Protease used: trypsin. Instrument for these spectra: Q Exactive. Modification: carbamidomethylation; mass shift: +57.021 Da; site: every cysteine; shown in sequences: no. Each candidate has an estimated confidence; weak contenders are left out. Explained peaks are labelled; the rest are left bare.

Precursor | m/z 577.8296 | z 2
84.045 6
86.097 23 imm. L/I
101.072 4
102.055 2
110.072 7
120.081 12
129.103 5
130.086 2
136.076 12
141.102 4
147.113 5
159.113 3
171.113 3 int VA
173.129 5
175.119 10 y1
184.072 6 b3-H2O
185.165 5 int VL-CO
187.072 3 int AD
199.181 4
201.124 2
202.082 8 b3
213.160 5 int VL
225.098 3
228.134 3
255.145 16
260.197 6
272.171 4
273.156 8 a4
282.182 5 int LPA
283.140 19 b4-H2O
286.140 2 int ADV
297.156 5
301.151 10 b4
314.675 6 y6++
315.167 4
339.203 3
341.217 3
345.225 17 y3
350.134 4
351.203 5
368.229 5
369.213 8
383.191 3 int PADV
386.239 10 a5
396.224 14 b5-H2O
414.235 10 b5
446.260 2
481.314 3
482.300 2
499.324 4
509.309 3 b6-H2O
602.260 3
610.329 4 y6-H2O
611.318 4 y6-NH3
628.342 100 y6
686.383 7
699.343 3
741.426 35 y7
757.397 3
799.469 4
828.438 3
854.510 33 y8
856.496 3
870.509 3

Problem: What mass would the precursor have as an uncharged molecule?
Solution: The value is 1153.645 Da, the product of (m/z − 1.00728) and 2.

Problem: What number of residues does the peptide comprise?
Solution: A total of 12 residues.

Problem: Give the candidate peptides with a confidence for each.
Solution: GGSVLLPADVAR
Match probability: 0.99